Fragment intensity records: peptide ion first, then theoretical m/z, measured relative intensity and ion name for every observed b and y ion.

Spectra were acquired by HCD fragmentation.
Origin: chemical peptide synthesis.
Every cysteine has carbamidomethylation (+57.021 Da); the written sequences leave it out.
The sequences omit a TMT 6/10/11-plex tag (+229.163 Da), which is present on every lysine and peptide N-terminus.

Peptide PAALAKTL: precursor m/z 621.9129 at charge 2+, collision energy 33
MZ=132.102|INT=4[y1] MZ=398.260|INT=54[b2] MZ=469.297|INT=61[b3] MZ=505.842|INT=98[b6^2] MZ=556.366|INT=100[b7^2] MZ=582.381|INT=55[b4] MZ=590.407|INT=40[y3] MZ=653.418|INT=34[b5] MZ=661.445|INT=66[y4] MZ=774.529|INT=38[y5]
MZ=845.566|INT=42[y6] MZ=916.603|INT=23[y7]

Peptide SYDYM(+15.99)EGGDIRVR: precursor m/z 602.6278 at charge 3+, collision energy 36
MZ=175.119|INT=34[y1] MZ=272.190|INT=100[y4^2] MZ=274.187|INT=6[y2] MZ=317.202|INT=4[b1] MZ=329.703|INT=3[y5^2] MZ=358.214|INT=2[y6^2] MZ=386.725|INT=33[y7^2] MZ=451.246|INT=9[y8^2] MZ=480.266|INT=7[b2] MZ=543.373|INT=8[y4]
MZ=595.292|INT=78[b3] MZ=606.296|INT=8[y10^2] MZ=715.421|INT=5[y6] MZ=758.356|INT=33[b4] MZ=766.848|INT=4[b11^2] MZ=772.442|INT=9[y7] MZ=901.485|INT=5[y8] MZ=905.391|INT=4[b5] MZ=1034.434|INT=2[b6] MZ=1263.504|INT=4[b9]

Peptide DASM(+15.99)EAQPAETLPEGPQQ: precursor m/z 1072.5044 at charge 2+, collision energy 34
MZ=147.076|INT=4[y1] MZ=275.135|INT=5[y2] MZ=345.197|INT=10[b1] MZ=372.188|INT=41[y3] MZ=416.234|INT=9[b2] MZ=429.209|INT=47[y4] MZ=503.266|INT=8[b3] MZ=558.252|INT=4[y5] MZ=650.302|INT=5[b4] MZ=655.305|INT=100[y6]
MZ=768.389|INT=7[y7] MZ=779.344|INT=17[b5] MZ=850.381|INT=23[b6] MZ=869.436|INT=2[y8] MZ=978.440|INT=70[b7] MZ=1146.530|INT=6[b9] MZ=1166.569|INT=2[y11] MZ=1275.572|INT=10[b10] MZ=1294.627|INT=6[y12] MZ=1376.620|INT=8[b11]
MZ=1489.704|INT=5[b12]

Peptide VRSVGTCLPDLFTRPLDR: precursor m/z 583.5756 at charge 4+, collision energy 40
MZ=175.119|INT=90[y1] MZ=243.174|INT=11[b2^2] MZ=250.645|INT=4[y4^2] MZ=286.690|INT=5[b3^2] MZ=290.146|INT=4[y2] MZ=328.696|INT=3[y5^2] MZ=329.239|INT=5[b1] MZ=364.734|INT=3[b5^2] MZ=379.219|INT=3[y6^2] MZ=403.230|INT=4[y3]
MZ=410.559|INT=2[y10^3] MZ=415.258|INT=9[b6^2] MZ=452.754|INT=4[y7^2] MZ=485.340|INT=1[b2] MZ=495.274|INT=58[b7^2] MZ=500.283|INT=48[y4] MZ=509.296|INT=100[y8^2] MZ=551.816|INT=32[b8^2] MZ=566.809|INT=8[y9^2] MZ=600.342|INT=4[b9^2]
MZ=611.340|INT=2[b14^3] MZ=615.336|INT=46[y10^2] MZ=657.856|INT=94[b10^2] MZ=671.440|INT=1[b4] MZ=671.878|INT=8[y11^2] MZ=681.385|INT=2[b16^3] MZ=714.398|INT=14[b11^2] MZ=719.728|INT=11[b17^3] MZ=728.462|INT=3[b5] MZ=751.893|INT=6[y12^2]
MZ=757.432|INT=1[y6] MZ=829.509|INT=4[b6] MZ=830.927|INT=8[y14^2] MZ=838.456|INT=1[b13^2] MZ=880.462|INT=3[y15^2] MZ=916.506|INT=1[b14^2] MZ=923.978|INT=3[y16^2] MZ=989.540|INT=6[b7] MZ=1002.028|INT=3[y17^2] MZ=1102.624|INT=6[b8]
MZ=1314.704|INT=3[b10]

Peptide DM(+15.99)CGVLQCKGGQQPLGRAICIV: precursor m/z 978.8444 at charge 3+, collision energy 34
MZ=231.170|INT=12[y2] MZ=345.197|INT=100[b1] MZ=391.201|INT=9[y3] MZ=492.233|INT=9[b2] MZ=709.285|INT=9[b4] MZ=731.423|INT=9[y6] MZ=783.896|INT=16[b9^2] MZ=788.445|INT=28[y7] MZ=808.353|INT=19[b5] MZ=812.406|INT=9[b10^2]
MZ=863.503|INT=19[y14^2] MZ=901.529|INT=7[y8] MZ=904.947|INT=16[b12^2] MZ=921.437|INT=14[b6] MZ=943.519|INT=37[y15^2] MZ=968.976|INT=30[b13^2] MZ=998.582|INT=93[y9] MZ=1007.548|INT=19[y16^2] MZ=1064.090|INT=19[y17^2] MZ=1113.624|INT=5[y18^2]
MZ=1126.640|INT=26[y10] MZ=1142.135|INT=26[y19^2] MZ=1222.150|INT=12[y20^2] MZ=1254.699|INT=7[y11] MZ=1295.668|INT=5[y21^2] MZ=1311.720|INT=19[y12] MZ=1368.742|INT=33[y13] MZ=1886.030|INT=7[y15]

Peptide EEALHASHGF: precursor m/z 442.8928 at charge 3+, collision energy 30
MZ=166.086|INT=45[y1] MZ=223.108|INT=33[y2] MZ=328.151|INT=48[y6^2] MZ=359.213|INT=10[b1] MZ=360.167|INT=15[y3] MZ=384.693|INT=9[y7^2] MZ=405.221|INT=35[b5^2] MZ=420.212|INT=4[y8^2] MZ=440.740|INT=18[b6^2] MZ=447.199|INT=12[y4]
MZ=484.256|INT=28[b7^2] MZ=488.255|INT=42[b2] MZ=518.236|INT=27[y5] MZ=559.292|INT=100[b3] MZ=581.296|INT=18[b9^2] MZ=655.295|INT=22[y6] MZ=672.377|INT=81[b4] MZ=809.435|INT=7[b5] MZ=880.473|INT=7[b6] MZ=967.505|INT=5[b7]

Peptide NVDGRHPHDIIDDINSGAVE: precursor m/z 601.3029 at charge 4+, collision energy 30
MZ=148.060|INT=52[y1] MZ=247.129|INT=34[y2] MZ=419.881|INT=8[b9^3] MZ=454.749|INT=8[b6^2] MZ=457.576|INT=4[b10^3] MZ=495.270|INT=6[b11^3] MZ=533.613|INT=10[b12^3] MZ=558.308|INT=24[b3] MZ=571.804|INT=6[b8^2] MZ=571.955|INT=100[b13^3]
MZ=609.650|INT=21[b14^3] MZ=629.318|INT=23[b9^2] MZ=647.664|INT=48[b15^3] MZ=676.675|INT=10[b16^3] MZ=685.860|INT=13[b10^2] MZ=695.682|INT=22[b17^3] MZ=719.361|INT=6[b18^3] MZ=742.402|INT=12[b11^2] MZ=799.915|INT=10[b12^2] MZ=857.429|INT=52[b13^2]
MZ=913.971|INT=23[b14^2] MZ=970.992|INT=4[b15^2] MZ=1043.019|INT=3[b17^2] MZ=1078.538|INT=4[b18^2]

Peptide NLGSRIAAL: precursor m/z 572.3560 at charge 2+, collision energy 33
MZ=132.102|INT=22[y1] MZ=203.139|INT=43[y2] MZ=274.176|INT=8[y3] MZ=344.213|INT=65[b1] MZ=379.230|INT=100[b5^2] MZ=435.772|INT=22[b6^2] MZ=457.297|INT=57[b2] MZ=471.290|INT=54[b7^2] MZ=506.809|INT=85[b8^2] MZ=514.319|INT=25[b3]
MZ=543.361|INT=8[y5] MZ=601.351|INT=16[b4] MZ=630.393|INT=6[y6] MZ=687.415|INT=49[y7] MZ=800.499|INT=45[y8] MZ=941.573|INT=3[b7]

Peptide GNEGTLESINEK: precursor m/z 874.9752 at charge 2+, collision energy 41
MZ=287.192|INT=45[b1] MZ=376.276|INT=100[y1] MZ=401.235|INT=55[b2] MZ=505.318|INT=44[y2] MZ=530.277|INT=76[b3] MZ=587.299|INT=51[b4] MZ=619.361|INT=73[y3] MZ=688.346|INT=100[b5] MZ=732.445|INT=23[y4] MZ=801.430|INT=57[b6]
MZ=819.477|INT=46[y5] MZ=930.473|INT=96[b7] MZ=948.520|INT=22[y6] MZ=1017.505|INT=62[b8] MZ=1061.604|INT=13[y7] MZ=1130.589|INT=13[b9] MZ=1162.652|INT=5[y8] MZ=1219.673|INT=13[y9] MZ=1244.632|INT=16[b10] MZ=1348.716|INT=4[y10]
MZ=1373.675|INT=10[b11] MZ=1462.759|INT=2[y11]

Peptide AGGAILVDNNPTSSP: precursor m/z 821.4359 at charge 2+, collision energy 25
MZ=116.071|INT=8[y1] MZ=203.103|INT=14[y2] MZ=290.135|INT=2[y3] MZ=391.182|INT=1[y4] MZ=486.287|INT=5[b4] MZ=488.235|INT=30[y5] MZ=599.371|INT=24[b5] MZ=602.278|INT=2[y6] MZ=712.456|INT=31[b6] MZ=811.524|INT=55[b7]
MZ=926.551|INT=14[b8] MZ=1040.594|INT=19[b9] MZ=1154.637|INT=100[b10] MZ=1352.737|INT=8[b12] MZ=1439.769|INT=6[b13]

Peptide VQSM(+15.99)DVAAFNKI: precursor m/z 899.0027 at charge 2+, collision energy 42
MZ=329.239|INT=100[b1] MZ=457.297|INT=52[b2] MZ=489.360|INT=30[y2] MZ=544.329|INT=28[b3] MZ=603.403|INT=32[y3] MZ=750.471|INT=28[y4] MZ=806.392|INT=10[b5] MZ=821.508|INT=25[y5] MZ=892.545|INT=22[y6] MZ=905.460|INT=3[b6]
MZ=976.497|INT=3[b7] MZ=991.614|INT=15[y7] MZ=1047.534|INT=2[b8] MZ=1106.641|INT=6[y8]

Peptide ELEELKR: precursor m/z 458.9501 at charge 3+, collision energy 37
MZ=175.119|INT=100[y1] MZ=266.692|INT=5[y2^2] MZ=323.234|INT=38[y3^2] MZ=359.213|INT=27[b1] MZ=387.755|INT=43[y4^2] MZ=452.277|INT=6[y5^2] MZ=472.297|INT=36[b2] MZ=508.819|INT=31[y6^2] MZ=600.866|INT=41[b6^2] MZ=601.339|INT=80[b3]
MZ=730.382|INT=44[b4] MZ=843.466|INT=9[b5] MZ=1016.630|INT=3[y6]

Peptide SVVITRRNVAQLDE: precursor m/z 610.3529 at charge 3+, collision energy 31
MZ=148.060|INT=33[y1] MZ=263.087|INT=56[y2] MZ=376.171|INT=11[y3] MZ=515.339|INT=11[b3] MZ=521.340|INT=22[b7^2] MZ=575.267|INT=100[y5] MZ=578.362|INT=11[b8^2] MZ=663.414|INT=22[b10^2] MZ=674.336|INT=56[y6]

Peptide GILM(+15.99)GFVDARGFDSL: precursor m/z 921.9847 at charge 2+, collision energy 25
MZ=219.134|INT=2[y2] MZ=400.276|INT=13[b2] MZ=490.246|INT=3[y9^2] MZ=513.360|INT=11[b3] MZ=653.363|INT=8[b10^2] MZ=660.395|INT=9[b4] MZ=755.408|INT=4[b12^2] MZ=765.389|INT=100[y7] MZ=812.921|INT=94[b13^2] MZ=856.437|INT=14[b14^2]
MZ=880.416|INT=7[y8] MZ=963.553|INT=7[b7] MZ=1078.580|INT=51[b8] MZ=1183.574|INT=4[y11] MZ=1443.694|INT=4[y13]